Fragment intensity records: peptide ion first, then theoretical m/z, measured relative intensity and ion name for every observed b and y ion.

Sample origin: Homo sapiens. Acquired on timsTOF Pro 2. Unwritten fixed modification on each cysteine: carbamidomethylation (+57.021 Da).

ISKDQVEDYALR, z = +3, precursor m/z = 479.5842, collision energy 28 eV
288.203 43 y2
359.240 72 y3
444.245 38 b4
522.303 100 y4
572.304 33 b5
618.815 19 y10++
637.330 51 y5
662.331 60 y11++
671.372 13 b6
766.373 44 y6
800.415 15 b7
865.441 21 y7
993.500 26 y8
1108.527 23 y9

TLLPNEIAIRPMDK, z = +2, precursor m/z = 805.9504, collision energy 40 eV
215.139 87 b2
328.223 69 b3
490.233 73 y4
646.334 43 y5
668.361 55 b6
759.418 100 y6
830.455 28 y7
943.539 63 y8
1072.582 40 y9
1283.678 43 y11

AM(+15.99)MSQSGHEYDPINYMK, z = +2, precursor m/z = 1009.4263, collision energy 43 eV
278.153 90 y2
441.217 67 y3
765.396 54 y6
846.323 47 b8
880.423 100 y7
1138.429 49 b10
1253.456 75 b11
1463.593 40 b13

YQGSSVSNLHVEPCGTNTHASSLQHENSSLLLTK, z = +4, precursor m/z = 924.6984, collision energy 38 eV
292.129 73 b2
349.151 50 b3
537.254 100 b10++
571.314 45 y10++
709.315 51 b7
933.489 34 y17++
990.511 62 y18++
1004.562 53 y9
1172.569 77 b11
1301.612 25 b12

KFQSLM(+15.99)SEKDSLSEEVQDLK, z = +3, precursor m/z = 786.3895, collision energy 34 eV
430.722 48 y7++
530.780 81 y9++
548.279 63 b9++
604.345 46 b5
649.308 100 b11++
705.850 6 b12++
749.366 10 b13++
751.381 41 b6
860.436 60 y7
878.409 55 b15++
947.468 67 y8
1060.552 41 y9
1106.028 64 b19++

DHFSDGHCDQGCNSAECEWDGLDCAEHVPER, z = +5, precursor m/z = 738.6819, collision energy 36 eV
253.093 48 b2
400.162 37 b3
401.214 27 y3
487.194 23 b4
499.230 77 y8++
500.283 18 y4
556.743 47 y9++
602.221 18 b5
613.285 50 y10++
628.723 63 b11++
637.342 53 y5
641.796 100 y11++
659.242 33 b6
699.309 61 y12++
708.738 62 b12++
765.760 42 b13++
766.384 35 y6
792.349 41 y13++
796.301 19 b7
809.276 37 b14++
856.870 58 y14++
909.316 56 b16++
936.886 41 y15++
956.332 24 b8
997.452 52 y8
1036.925 42 y17++
1112.479 56 y9
1256.438 46 b11
1282.584 23 y11